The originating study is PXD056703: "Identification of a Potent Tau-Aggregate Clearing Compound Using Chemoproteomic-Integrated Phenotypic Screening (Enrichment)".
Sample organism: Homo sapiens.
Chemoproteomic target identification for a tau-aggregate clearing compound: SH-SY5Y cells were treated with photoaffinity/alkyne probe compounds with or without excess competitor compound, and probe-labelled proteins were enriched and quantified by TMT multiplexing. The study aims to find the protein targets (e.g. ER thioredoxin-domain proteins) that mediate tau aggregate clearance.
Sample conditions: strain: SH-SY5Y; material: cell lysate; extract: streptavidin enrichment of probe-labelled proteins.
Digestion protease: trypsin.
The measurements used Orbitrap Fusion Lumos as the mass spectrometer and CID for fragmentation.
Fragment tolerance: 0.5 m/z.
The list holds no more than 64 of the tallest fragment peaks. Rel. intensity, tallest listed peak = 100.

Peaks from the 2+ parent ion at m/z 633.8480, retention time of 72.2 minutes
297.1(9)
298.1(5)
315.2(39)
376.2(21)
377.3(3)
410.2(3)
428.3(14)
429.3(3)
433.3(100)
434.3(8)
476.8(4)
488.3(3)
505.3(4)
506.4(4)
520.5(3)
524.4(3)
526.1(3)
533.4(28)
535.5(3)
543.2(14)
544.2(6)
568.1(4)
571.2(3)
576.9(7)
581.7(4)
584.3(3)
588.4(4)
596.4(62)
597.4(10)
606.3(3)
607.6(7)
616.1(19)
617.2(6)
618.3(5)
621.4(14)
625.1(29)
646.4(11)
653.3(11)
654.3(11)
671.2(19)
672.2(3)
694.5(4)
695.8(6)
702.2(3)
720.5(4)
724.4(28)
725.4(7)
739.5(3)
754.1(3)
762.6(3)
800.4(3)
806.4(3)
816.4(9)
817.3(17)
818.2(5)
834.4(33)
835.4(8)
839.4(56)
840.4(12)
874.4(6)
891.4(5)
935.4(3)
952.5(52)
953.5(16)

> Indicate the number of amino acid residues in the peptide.
Residues: 9.

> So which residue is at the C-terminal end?
K, that is, lysine.

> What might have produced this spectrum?
1. NSILDQYGK[TMT6plex] 99%

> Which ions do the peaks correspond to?
376.2 y1 | 433.3 y2 | 596.4 y3 | 724.4 y4 | 839.4 y5 | 952.5 y6 | 533.4 y7^2 | 315.2 b3 | 428.3 b4 | 543.2 b5 | 671.2 b6 | 834.4 b7 | 891.4 b8 | 297.1 b3-H2O | 410.2 b4-H2O | 653.3 b6-H2O | 654.3 b6-NH3 | 816.4 b7-H2O | 817.3 b7-NH3 | 874.4 b8-NH3 | 806.4 a7 | 625.1 parent-H2O^2 | 377.3 y1 isotope | 429.3 b4 isotope | 434.3 y2 isotope | 544.2 b5 isotope | 597.4 y3 isotope | 672.2 b6 isotope | 725.4 y4 isotope | 818.2 b7-NH3 isotope | 835.4 b7 isotope | 840.4 y5 isotope | 953.5 y6 isotope

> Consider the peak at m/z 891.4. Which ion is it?
The ion b8 accounts for m/z 891.4: the first 8 residues (NSILDQYG), charge 1+.

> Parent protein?
Protein ELYS (AHCTF1, Q8WYP5), residues 994 to 1002.

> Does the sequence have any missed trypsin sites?
There are none.

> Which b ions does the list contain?
b3, b4, b5, b6, b7 and b8.